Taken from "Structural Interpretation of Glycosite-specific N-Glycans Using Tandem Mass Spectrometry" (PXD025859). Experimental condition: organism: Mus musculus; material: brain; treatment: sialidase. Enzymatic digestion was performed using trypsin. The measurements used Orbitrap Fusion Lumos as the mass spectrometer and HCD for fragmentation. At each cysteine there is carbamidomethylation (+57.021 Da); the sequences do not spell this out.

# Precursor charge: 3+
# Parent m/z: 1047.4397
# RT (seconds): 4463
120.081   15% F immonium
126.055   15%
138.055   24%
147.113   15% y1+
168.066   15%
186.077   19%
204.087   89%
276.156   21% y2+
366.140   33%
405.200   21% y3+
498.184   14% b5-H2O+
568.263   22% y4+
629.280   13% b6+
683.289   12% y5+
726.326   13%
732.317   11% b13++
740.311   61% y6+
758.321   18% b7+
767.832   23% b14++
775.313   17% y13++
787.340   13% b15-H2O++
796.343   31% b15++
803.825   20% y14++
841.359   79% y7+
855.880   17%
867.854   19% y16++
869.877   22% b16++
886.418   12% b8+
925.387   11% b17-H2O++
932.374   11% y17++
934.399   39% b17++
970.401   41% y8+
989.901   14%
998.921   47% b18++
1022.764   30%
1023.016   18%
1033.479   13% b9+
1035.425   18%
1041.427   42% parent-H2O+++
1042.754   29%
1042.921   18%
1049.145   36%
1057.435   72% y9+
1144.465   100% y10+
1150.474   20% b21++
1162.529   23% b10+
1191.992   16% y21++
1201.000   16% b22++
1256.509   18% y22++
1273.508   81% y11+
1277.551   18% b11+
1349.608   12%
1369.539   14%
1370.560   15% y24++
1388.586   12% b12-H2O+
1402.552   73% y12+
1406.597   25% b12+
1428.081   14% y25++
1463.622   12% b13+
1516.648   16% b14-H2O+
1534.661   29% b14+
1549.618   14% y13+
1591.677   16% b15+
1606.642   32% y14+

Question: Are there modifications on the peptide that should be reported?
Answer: Modified: yes (deamidation on Q1).

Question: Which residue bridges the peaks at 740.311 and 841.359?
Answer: Spacing 101.048 -> threonine (T), residue mass 101.048.

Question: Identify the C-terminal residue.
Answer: Lysine, written K.

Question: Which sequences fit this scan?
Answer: Q[+0.9840]GVDDIEKFEDEGAGFEESSETGDYEEK
P(correct): 98%
Other candidates: n/a